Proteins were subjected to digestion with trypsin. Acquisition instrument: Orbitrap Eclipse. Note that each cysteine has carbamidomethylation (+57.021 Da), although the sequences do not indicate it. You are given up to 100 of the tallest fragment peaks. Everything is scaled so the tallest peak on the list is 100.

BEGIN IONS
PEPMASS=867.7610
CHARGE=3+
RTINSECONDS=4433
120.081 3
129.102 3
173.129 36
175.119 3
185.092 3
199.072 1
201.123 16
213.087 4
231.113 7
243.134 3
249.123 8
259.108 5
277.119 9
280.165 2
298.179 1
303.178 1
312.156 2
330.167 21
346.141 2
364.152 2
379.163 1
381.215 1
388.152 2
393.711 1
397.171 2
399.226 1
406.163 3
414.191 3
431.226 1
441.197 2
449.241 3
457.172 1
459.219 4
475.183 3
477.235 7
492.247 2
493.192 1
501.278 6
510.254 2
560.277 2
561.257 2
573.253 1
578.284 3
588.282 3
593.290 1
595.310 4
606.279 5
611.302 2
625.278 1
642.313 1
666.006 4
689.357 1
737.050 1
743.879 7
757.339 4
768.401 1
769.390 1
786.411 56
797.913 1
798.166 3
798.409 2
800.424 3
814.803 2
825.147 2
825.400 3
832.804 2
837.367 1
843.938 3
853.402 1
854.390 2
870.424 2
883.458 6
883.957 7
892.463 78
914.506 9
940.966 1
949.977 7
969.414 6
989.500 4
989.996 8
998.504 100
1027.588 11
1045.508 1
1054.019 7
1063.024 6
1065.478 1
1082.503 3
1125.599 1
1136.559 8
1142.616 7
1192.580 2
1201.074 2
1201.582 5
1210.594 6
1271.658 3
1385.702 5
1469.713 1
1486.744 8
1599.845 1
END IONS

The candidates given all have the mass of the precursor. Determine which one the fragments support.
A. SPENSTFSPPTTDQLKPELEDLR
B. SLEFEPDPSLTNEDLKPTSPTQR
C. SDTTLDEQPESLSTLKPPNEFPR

B, that is, SLEFEPDPSLTNEDLKPTSPTQR. The b and y ion matches total 2 for A, 26 for B and 1 for C.

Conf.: high, 99%
Peaks accounted for: 120.081 = imm. F, 173.129 = a2, 175.119 = y1, 185.092 = PS internal, 201.123 = b2, 213.087 = PD internal, 243.134 = LE internal, 249.123 = EF-CO internal, 259.108 = EF-H2O internal, 277.119 = EF internal, 280.165 = PSL-H2O internal, 298.179 = PSL internal, 303.178 = y2, 312.156 = b3-H2O, 330.167 = b3, 388.152 = EFE-H2O internal, 393.711 = y7²⁺, 397.171 = PDPS internal, 399.226 = PSLT internal, 406.163 = EFE internal, 449.241 = y8-NH3²⁺, 459.219 = b4-H2O, 477.235 = b4, 501.278 = y4, 510.254 = PDPSL internal, 578.284 = a5, 606.279 = b5, 611.302 = PDPSLT internal, 642.313 = PSLTNE internal, 689.357 = y6, 743.879 = y13²⁺, 768.401 = y7-H2O, 769.390 = y7-NH3, 786.411 = y7, 800.424 = y14²⁺, 843.938 = y15²⁺, 883.458 = y16-H2O²⁺, 883.957 = y16-NH3²⁺, 892.463 = y16²⁺, 914.506 = y8, 940.966 = y17-H2O²⁺, 949.977 = y17²⁺, 989.500 = y18-H2O²⁺, 989.996 = y18-NH3²⁺, 998.504 = y18²⁺, 1027.588 = y9, 1054.019 = y19-H2O²⁺, 1063.024 = y19²⁺, 1125.599 = y10-NH3, 1136.559 = y20²⁺, 1142.616 = y10, 1201.074 = y21²⁺, 1201.582 = y21²⁺ 13C, 1271.658 = y11, 1385.702 = y12, 1469.713 = y13-NH3, 1486.744 = y13, 1599.845 = y14